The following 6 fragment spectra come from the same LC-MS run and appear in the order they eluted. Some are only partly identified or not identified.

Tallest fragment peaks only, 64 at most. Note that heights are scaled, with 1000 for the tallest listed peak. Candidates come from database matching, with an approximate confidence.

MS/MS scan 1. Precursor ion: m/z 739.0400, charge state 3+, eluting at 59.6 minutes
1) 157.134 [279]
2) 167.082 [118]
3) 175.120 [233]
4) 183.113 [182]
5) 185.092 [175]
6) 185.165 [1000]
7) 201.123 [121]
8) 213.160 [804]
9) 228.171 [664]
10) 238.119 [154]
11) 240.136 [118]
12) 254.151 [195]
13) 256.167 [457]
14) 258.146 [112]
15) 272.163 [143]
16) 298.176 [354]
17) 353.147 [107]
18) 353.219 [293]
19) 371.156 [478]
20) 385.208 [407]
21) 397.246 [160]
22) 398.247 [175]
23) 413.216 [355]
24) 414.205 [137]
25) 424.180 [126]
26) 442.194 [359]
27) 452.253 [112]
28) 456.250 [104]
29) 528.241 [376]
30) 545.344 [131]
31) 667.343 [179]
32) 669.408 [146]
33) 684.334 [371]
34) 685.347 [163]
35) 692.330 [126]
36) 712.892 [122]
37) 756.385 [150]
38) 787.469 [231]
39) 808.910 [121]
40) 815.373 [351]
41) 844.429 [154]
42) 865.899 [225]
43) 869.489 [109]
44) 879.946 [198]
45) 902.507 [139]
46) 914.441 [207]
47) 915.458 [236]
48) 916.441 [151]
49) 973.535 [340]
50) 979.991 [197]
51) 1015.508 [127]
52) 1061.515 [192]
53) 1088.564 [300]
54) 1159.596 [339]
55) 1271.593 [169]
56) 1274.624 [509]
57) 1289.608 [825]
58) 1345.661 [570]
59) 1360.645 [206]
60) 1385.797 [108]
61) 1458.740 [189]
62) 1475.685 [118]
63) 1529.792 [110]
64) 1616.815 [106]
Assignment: K(prop)AEAAASALADADADLEERLK as its M+1 isotope 35%
Ions assigned:
1) 157.134 [279] = a1
2) 167.082 [118] = ?
3) 175.120 [233] = ?
4) 183.113 [182] = ?
5) 185.092 [175] = ?
6) 185.165 [1000] = ?
7) 201.123 [121] = ?
8) 213.160 [804] = ?
9) 228.171 [664] = a2
10) 238.119 [154] = ?
11) 240.136 [118] = ?
12) 254.151 [195] = internal SAL-H2O
13) 256.167 [457] = b2
14) 258.146 [112] = ?
15) 272.163 [143] = internal SAL
16) 298.176 [354] = ?
17) 353.147 [107] = ?
18) 353.219 [293] = ?
19) 371.156 [478] = ?
20) 385.208 [407] = b3
21) 397.246 [160] = ?
22) 398.247 [175] = ?
23) 413.216 [355] = ?
24) 414.205 [137] = ?
25) 424.180 [126] = ?
26) 442.194 [359] = ?
27) 452.253 [112] = ?
28) 456.250 [104] = b4
29) 528.241 [376] = ?
30) 545.344 [131] = y4
31) 667.343 [179] = b7-H2O
32) 669.408 [146] = ?
33) 684.334 [371] = ?
34) 685.347 [163] = b7
35) 692.330 [126] = ?
36) 712.892 [122] = ?
37) 756.385 [150] = b8
38) 787.469 [231] = y6
39) 808.910 [121] = y15^2+
40) 815.373 [351] = ?
41) 844.429 [154] = y16^2+
42) 865.899 [225] = ?
43) 869.489 [109] = b9
44) 879.946 [198] = y17^2+
45) 902.507 [139] = y7
46) 914.441 [207] = ?
47) 915.458 [236] = y18^2+
48) 916.441 [151] = ?
49) 973.535 [340] = y8
50) 979.991 [197] = y19^2+
51) 1015.508 [127] = y20^2+
52) 1061.515 [192] = ?
53) 1088.564 [300] = y9
54) 1159.596 [339] = y10
55) 1271.593 [169] = ?
56) 1274.624 [509] = y11
57) 1289.608 [825] = ?
58) 1345.661 [570] = y12
59) 1360.645 [206] = ?
60) 1385.797 [108] = ?
61) 1458.740 [189] = y13
62) 1475.685 [118] = ?
63) 1529.792 [110] = y14
64) 1616.815 [106] = y15

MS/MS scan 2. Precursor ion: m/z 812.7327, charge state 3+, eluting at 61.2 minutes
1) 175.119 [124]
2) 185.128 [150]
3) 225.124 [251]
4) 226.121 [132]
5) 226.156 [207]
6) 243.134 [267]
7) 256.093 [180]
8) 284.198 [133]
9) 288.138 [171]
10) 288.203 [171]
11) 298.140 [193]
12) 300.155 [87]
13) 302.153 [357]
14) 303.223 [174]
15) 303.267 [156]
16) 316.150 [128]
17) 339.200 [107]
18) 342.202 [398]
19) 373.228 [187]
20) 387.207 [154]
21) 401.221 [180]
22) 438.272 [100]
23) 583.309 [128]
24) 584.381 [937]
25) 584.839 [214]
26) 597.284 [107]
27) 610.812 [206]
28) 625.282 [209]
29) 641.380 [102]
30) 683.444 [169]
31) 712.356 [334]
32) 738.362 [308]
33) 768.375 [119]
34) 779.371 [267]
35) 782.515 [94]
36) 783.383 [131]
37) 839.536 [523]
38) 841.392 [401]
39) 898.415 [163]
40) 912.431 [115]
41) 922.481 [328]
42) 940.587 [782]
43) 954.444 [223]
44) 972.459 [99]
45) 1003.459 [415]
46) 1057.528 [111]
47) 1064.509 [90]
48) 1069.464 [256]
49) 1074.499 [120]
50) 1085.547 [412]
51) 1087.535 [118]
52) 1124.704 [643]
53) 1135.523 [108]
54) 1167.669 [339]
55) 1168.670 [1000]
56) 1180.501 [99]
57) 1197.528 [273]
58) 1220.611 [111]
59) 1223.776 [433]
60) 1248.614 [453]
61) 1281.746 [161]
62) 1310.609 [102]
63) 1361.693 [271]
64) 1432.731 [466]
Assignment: IADMGHLK(prop)YYLAPKIEDEEGS as its M+1 isotope 40%
Ions assigned:
1) 175.119 [124] = ?
2) 185.128 [150] = b2
3) 225.124 [251] = ?
4) 226.121 [132] = ?
5) 226.156 [207] = ?
6) 243.134 [267] = ?
7) 256.093 [180] = ?
8) 284.198 [133] = ?
9) 288.138 [171] = ?
10) 288.203 [171] = ?
11) 298.140 [193] = ?
12) 300.155 [87] = b3
13) 302.153 [357] = ?
14) 303.223 [174] = ?
15) 303.267 [156] = ?
16) 316.150 [128] = ?
17) 339.200 [107] = ?
18) 342.202 [398] = ?
19) 373.228 [187] = ?
20) 387.207 [154] = ?
21) 401.221 [180] = ?
22) 438.272 [100] = ?
23) 583.309 [128] = internal PKIED
24) 584.381 [937] = ?
25) 584.839 [214] = ?
26) 597.284 [107] = a6
27) 610.812 [206] = ?
28) 625.282 [209] = b6
29) 641.380 [102] = ?
30) 683.444 [169] = ?
31) 712.356 [334] = internal PKIEDE
32) 738.362 [308] = b7
33) 768.375 [119] = ?
34) 779.371 [267] = ?
35) 782.515 [94] = ?
36) 783.383 [131] = ?
37) 839.536 [523] = ?
38) 841.392 [401] = ?
39) 898.415 [163] = ?
40) 912.431 [115] = ?
41) 922.481 [328] = b8
42) 940.587 [782] = ?
43) 954.444 [223] = ?
44) 972.459 [99] = ?
45) 1003.459 [415] = y9
46) 1057.528 [111] = ?
47) 1064.509 [90] = ?
48) 1069.464 [256] = ?
49) 1074.499 [120] = y10
50) 1085.547 [412] = b9
51) 1087.535 [118] = ?
52) 1124.704 [643] = ?
53) 1135.523 [108] = ?
54) 1167.669 [339] = ?
55) 1168.670 [1000] = ?
56) 1180.501 [99] = ?
57) 1197.528 [273] = ?
58) 1220.611 [111] = a10
59) 1223.776 [433] = ?
60) 1248.614 [453] = b10
61) 1281.746 [161] = ?
62) 1310.609 [102] = ?
63) 1361.693 [271] = b11
64) 1432.731 [466] = b12

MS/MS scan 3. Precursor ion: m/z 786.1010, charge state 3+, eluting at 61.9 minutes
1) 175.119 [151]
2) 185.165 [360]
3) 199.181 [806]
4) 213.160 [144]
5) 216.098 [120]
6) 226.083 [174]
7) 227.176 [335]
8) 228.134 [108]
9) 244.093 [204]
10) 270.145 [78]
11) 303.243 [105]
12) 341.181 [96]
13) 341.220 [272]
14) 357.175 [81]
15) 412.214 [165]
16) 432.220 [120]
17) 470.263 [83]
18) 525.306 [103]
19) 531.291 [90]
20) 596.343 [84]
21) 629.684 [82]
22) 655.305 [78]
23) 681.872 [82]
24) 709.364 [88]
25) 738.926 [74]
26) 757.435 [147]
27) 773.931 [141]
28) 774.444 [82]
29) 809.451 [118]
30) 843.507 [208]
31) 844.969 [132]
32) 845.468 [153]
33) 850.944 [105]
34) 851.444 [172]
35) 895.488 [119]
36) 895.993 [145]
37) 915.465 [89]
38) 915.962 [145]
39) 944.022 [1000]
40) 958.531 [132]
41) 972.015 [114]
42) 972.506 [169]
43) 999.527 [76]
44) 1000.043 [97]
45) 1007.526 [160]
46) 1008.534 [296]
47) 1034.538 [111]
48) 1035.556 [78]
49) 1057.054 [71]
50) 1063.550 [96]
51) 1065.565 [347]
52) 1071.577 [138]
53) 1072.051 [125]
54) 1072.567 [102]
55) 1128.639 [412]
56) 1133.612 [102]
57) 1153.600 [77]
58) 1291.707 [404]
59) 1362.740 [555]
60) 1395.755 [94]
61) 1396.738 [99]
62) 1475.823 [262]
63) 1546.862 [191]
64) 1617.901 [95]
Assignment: IINEPTAAAIAYGLDK(prop)KVGAER 45%; IINEPTAAAIAYGLDKK(prop)VGAER 45%
The fragments leave the site open.
Protein's organism: Homo sapiens
Ions assigned (best match):
1) 175.119 [151] = y1
2) 185.165 [360] = ?
3) 199.181 [806] = a2
4) 213.160 [144] = ?
5) 216.098 [120] = internal NE-CO
6) 226.083 [174] = internal NE-H2O
7) 227.176 [335] = b2
8) 228.134 [108] = internal IN
9) 244.093 [204] = internal NE
10) 270.145 [78] = internal PTA
11) 303.243 [105] = ?
12) 341.181 [96] = internal PTAA
13) 341.220 [272] = b3
14) 357.175 [81] = internal INE
15) 412.214 [165] = ?
16) 432.220 [120] = y4
17) 470.263 [83] = b4
18) 525.306 [103] = internal PTAAAI
19) 531.291 [90] = y5
20) 596.343 [84] = ?
21) 629.684 [82] = ?
22) 655.305 [78] = ?
23) 681.872 [82] = y12^2+
24) 709.364 [88] = ?
25) 738.926 [74] = ?
26) 757.435 [147] = ?
27) 773.931 [141] = y14^2+
28) 774.444 [82] = ?
29) 809.451 [118] = y15^2+
30) 843.507 [208] = y7
31) 844.969 [132] = y16^2+
32) 845.468 [153] = y16^2+ isotope
33) 850.944 [105] = ?
34) 851.444 [172] = ?
35) 895.488 [119] = y17^2+
36) 895.993 [145] = y17^2+ isotope
37) 915.465 [89] = ?
38) 915.962 [145] = ?
39) 944.022 [1000] = y18^2+
40) 958.531 [132] = y8
41) 972.015 [114] = ?
42) 972.506 [169] = ?
43) 999.527 [76] = y19-H2O^2+
44) 1000.043 [97] = ?
45) 1007.526 [160] = ?
46) 1008.534 [296] = y19^2+
47) 1034.538 [111] = ?
48) 1035.556 [78] = ?
49) 1057.054 [71] = y20-NH3^2+
50) 1063.550 [96] = ?
51) 1065.565 [347] = y20^2+
52) 1071.577 [138] = ?
53) 1072.051 [125] = ?
54) 1072.567 [102] = ?
55) 1128.639 [412] = y10
56) 1133.612 [102] = ?
57) 1153.600 [77] = ?
58) 1291.707 [404] = y11
59) 1362.740 [555] = y12
60) 1395.755 [94] = ?
61) 1396.738 [99] = ?
62) 1475.823 [262] = y13
63) 1546.862 [191] = y14
64) 1617.901 [95] = y15

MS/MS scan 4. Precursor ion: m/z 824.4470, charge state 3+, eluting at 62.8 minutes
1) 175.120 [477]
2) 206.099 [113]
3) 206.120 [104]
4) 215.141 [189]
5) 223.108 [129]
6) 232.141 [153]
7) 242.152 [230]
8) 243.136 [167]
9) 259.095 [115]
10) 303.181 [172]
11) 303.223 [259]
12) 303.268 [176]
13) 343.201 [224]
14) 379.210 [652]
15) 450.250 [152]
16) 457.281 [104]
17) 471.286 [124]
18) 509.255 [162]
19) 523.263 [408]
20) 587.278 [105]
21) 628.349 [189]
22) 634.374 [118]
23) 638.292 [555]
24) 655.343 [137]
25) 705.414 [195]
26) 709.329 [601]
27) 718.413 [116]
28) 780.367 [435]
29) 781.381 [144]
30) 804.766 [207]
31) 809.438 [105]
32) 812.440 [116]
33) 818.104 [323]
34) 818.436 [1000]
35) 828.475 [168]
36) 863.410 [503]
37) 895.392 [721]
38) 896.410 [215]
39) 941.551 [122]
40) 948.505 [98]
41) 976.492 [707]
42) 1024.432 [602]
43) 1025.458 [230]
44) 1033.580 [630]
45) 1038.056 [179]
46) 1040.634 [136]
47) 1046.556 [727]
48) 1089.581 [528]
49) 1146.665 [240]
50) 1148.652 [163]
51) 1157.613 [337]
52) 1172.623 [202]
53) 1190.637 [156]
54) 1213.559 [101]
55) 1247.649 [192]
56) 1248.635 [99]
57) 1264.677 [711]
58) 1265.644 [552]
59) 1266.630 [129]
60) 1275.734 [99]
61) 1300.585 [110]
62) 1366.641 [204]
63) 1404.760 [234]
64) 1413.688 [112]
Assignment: RPLYK(prop)NIVLSGGSTMFRDFGR as its M+1 isotope 40%
Ions assigned:
1) 175.120 [477] = y1
2) 206.099 [113] = ?
3) 206.120 [104] = ?
4) 215.141 [189] = ?
5) 223.108 [129] = ?
6) 232.141 [153] = y2
7) 242.152 [230] = ?
8) 243.136 [167] = ?
9) 259.095 [115] = ?
10) 303.181 [172] = ?
11) 303.223 [259] = ?
12) 303.268 [176] = ?
13) 343.201 [224] = ?
14) 379.210 [652] = y3
15) 450.250 [152] = ?
16) 457.281 [104] = ?
17) 471.286 [124] = b7^2+
18) 509.255 [162] = ?
19) 523.263 [408] = ?
20) 587.278 [105] = y10^2+
21) 628.349 [189] = ?
22) 634.374 [118] = ?
23) 638.292 [555] = ?
24) 655.343 [137] = ?
25) 705.414 [195] = ?
26) 709.329 [601] = ?
27) 718.413 [116] = ?
28) 780.367 [435] = ?
29) 781.381 [144] = ?
30) 804.766 [207] = ?
31) 809.438 [105] = ?
32) 812.440 [116] = ?
33) 818.104 [323] = precursor-H2O^3+
34) 818.436 [1000] = precursor-NH3^3+
35) 828.475 [168] = b6
36) 863.410 [503] = ?
37) 895.392 [721] = ?
38) 896.410 [215] = ?
39) 941.551 [122] = b7
40) 948.505 [98] = ?
41) 976.492 [707] = ?
42) 1024.432 [602] = ?
43) 1025.458 [230] = ?
44) 1033.580 [630] = ?
45) 1038.056 [179] = b18-NH3^2+
46) 1040.634 [136] = b8
47) 1046.556 [727] = b18^2+
48) 1089.581 [528] = ?
49) 1146.665 [240] = ?
50) 1148.652 [163] = ?
51) 1157.613 [337] = y20^2+
52) 1172.623 [202] = ?
53) 1190.637 [156] = ?
54) 1213.559 [101] = y11-NH3
55) 1247.649 [192] = ?
56) 1248.635 [99] = ?
57) 1264.677 [711] = ?
58) 1265.644 [552] = ?
59) 1266.630 [129] = ?
60) 1275.734 [99] = ?
61) 1300.585 [110] = y12-NH3
62) 1366.641 [204] = ?
63) 1404.760 [234] = ?
64) 1413.688 [112] = ?

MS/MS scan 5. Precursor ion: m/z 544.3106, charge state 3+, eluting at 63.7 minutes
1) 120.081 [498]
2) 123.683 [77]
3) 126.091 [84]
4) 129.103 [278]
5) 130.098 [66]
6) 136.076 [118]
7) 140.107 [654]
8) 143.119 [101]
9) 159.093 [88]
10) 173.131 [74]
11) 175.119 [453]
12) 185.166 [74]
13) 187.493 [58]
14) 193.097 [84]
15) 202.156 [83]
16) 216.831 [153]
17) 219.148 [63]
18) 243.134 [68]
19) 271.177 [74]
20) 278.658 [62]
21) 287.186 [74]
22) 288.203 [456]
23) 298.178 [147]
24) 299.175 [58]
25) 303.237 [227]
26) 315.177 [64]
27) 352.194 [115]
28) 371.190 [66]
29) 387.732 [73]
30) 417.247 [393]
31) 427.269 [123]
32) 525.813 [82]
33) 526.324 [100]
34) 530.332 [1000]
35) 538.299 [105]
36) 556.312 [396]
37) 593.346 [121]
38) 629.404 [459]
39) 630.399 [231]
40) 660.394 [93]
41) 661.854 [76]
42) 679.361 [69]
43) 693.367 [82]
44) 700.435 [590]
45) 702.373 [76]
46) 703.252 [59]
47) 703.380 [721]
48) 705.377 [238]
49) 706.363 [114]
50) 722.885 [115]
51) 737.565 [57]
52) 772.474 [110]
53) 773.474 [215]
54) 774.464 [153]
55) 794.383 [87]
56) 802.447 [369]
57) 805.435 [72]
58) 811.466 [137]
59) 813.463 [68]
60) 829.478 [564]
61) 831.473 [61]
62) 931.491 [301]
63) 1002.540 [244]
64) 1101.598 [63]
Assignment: KGGK(prop)EFVEAVLELR 85%
PTMs: propionylation on K4 | Error: +0.6 ppm | Matched intensity: 58% | Bond coverage: 10 of 13 | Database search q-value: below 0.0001 | Protein's organism: Homo sapiens
Ions assigned:
1) 120.081 [498] = immonium F
2) 123.683 [77] = ?
3) 126.091 [84] = ?
4) 129.103 [278] = ?
5) 130.098 [66] = ?
6) 136.076 [118] = ?
7) 140.107 [654] = ?
8) 143.119 [101] = ?
9) 159.093 [88] = ?
10) 173.131 [74] = ?
11) 175.119 [453] = y1
12) 185.166 [74] = ?
13) 187.493 [58] = ?
14) 193.097 [84] = ?
15) 202.156 [83] = ?
16) 216.831 [153] = ?
17) 219.148 [63] = ?
18) 243.134 [68] = internal LE
19) 271.177 [74] = y2-NH3
20) 278.658 [62] = b5^2+
21) 287.186 [74] = ?
22) 288.203 [456] = y2
23) 298.178 [147] = ?
24) 299.175 [58] = internal GGK(prop)
25) 303.237 [227] = ?
26) 315.177 [64] = ?
27) 352.194 [115] = b6^2+
28) 371.190 [66] = ?
29) 387.732 [73] = ?
30) 417.247 [393] = y3
31) 427.269 [123] = b4
32) 525.813 [82] = ?
33) 526.324 [100] = ?
34) 530.332 [1000] = y4
35) 538.299 [105] = ?
36) 556.312 [396] = b5
37) 593.346 [121] = ?
38) 629.404 [459] = y5
39) 630.399 [231] = ?
40) 660.394 [93] = ?
41) 661.854 [76] = ?
42) 679.361 [69] = ?
43) 693.367 [82] = ?
44) 700.435 [590] = y6
45) 702.373 [76] = ?
46) 703.252 [59] = ?
47) 703.380 [721] = b6
48) 705.377 [238] = ?
49) 706.363 [114] = ?
50) 722.885 [115] = ?
51) 737.565 [57] = ?
52) 772.474 [110] = ?
53) 773.474 [215] = ?
54) 774.464 [153] = ?
55) 794.383 [87] = ?
56) 802.447 [369] = b7
57) 805.435 [72] = ?
58) 811.466 [137] = y7-H2O
59) 813.463 [68] = ?
60) 829.478 [564] = y7
61) 831.473 [61] = ?
62) 931.491 [301] = b8
63) 1002.540 [244] = b9
64) 1101.598 [63] = b10

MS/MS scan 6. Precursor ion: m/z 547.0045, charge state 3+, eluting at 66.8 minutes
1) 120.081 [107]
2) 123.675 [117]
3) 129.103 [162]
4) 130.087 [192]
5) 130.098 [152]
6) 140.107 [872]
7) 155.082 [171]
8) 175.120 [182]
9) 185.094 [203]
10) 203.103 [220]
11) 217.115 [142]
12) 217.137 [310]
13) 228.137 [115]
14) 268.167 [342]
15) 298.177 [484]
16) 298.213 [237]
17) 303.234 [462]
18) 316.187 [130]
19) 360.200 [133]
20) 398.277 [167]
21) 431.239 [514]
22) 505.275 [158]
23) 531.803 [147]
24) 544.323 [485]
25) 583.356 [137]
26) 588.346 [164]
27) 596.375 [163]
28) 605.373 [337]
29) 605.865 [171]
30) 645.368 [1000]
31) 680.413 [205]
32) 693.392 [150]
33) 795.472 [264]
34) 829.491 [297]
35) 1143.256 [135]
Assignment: TTLLPGLLK(prop)TIAANR as its M+1 isotope 90%
PTMs: propionylation on K9 | Matched intensity: 55% | Bond coverage: 10 of 14 | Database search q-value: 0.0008 | Protein's organism: Homo sapiens
Ions assigned:
1) 120.081 [107] = ?
2) 123.675 [117] = ?
3) 129.103 [162] = ?
4) 130.087 [192] = ?
5) 130.098 [152] = ?
6) 140.107 [872] = ?
7) 155.082 [171] = internal PG
8) 175.120 [182] = y1
9) 185.094 [203] = b2-H2O
10) 203.103 [220] = b2
11) 217.115 [142] = ?
12) 217.137 [310] = ?
13) 228.137 [115] = ?
14) 268.167 [342] = internal LPG
15) 298.177 [484] = b3-H2O
16) 298.213 [237] = internal LK(prop)
17) 303.234 [462] = ?
18) 316.187 [130] = b3
19) 360.200 [133] = y3
20) 398.277 [167] = ?
21) 431.239 [514] = y4
22) 505.275 [158] = ?
23) 531.803 [147] = ?
24) 544.323 [485] = y5
25) 583.356 [137] = b6
26) 588.346 [164] = ?
27) 596.375 [163] = y11-H2O^2+
28) 605.373 [337] = y11^2+
29) 605.865 [171] = ?
30) 645.368 [1000] = y6
31) 680.413 [205] = ?
32) 693.392 [150] = ?
33) 795.472 [264] = ?
34) 829.491 [297] = y7
35) 1143.256 [135] = ?

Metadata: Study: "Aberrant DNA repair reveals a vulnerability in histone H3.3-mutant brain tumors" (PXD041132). The sample was obtained from Homo sapiens. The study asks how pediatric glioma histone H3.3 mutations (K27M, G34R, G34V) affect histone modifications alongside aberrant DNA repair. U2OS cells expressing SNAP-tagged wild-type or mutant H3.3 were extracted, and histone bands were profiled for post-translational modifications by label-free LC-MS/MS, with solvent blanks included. Total extracts run on SDS-PAGE; histone and SNAP-H3.3 bands excised, propionylated, trypsin digested, C8 StageTip cleaned; C18 nanoLC 50-min gradient, Q Exactive HF DDA top10. Proteins were cut into peptides with trypsin. Precursors were fragmented using HCD; instrument: Q Exactive HF.